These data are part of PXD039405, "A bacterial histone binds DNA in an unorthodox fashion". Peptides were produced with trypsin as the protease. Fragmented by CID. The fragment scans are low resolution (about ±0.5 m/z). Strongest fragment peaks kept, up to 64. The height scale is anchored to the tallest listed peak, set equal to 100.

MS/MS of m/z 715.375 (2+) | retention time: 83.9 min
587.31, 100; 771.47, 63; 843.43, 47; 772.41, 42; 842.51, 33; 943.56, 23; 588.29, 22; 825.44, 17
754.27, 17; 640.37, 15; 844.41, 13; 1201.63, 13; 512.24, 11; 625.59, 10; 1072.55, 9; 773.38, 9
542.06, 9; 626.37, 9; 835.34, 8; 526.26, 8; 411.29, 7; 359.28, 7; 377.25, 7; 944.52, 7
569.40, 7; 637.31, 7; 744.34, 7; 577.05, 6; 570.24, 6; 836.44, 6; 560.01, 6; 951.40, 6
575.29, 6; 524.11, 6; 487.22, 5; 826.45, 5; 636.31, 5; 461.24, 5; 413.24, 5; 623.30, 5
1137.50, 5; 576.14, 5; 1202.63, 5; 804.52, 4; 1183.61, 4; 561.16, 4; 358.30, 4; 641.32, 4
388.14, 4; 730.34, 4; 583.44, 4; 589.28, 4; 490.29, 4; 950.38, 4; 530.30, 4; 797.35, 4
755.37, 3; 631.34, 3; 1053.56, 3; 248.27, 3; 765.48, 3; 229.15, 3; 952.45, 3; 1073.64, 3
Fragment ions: 248.27 (y2 +TK), 377.25 (y3 +E), 490.29 (y4 +I), 587.31 (y5 +P), 771.47 (y7 +LA), 842.51 (y8 +A), 943.56 (y9 +T), 1072.55 (y10 +E), 1201.63 (y11 +E), 229.15 (b2 +VE), 358.30 (b3 +E), 487.22 (b4 +E), 588.29 (b5 +T), 843.43 (b8 +ALA), 1053.56 (b10 +PI), 359.28 (y3-H2O), 569.40 (y5-H2O), 640.37 (y6-H2O), 1183.61 (y11-H2O), 631.34 (a6), 825.44 (b8-H2O or y8-NH3), 589.28 (b5 isotope), 844.41 (b8 isotope), 944.52 (y9 isotope), 1073.64 (y10 isotope), 1202.63 (y11 isotope)
Sequences that fit: {"VEEETALAPIETK": "99%"}
Chemical formula: C62H104N14O24
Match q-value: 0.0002
Taxon: Bdellovibrio bacteriovorus
Neutral mass: 1428.735 Da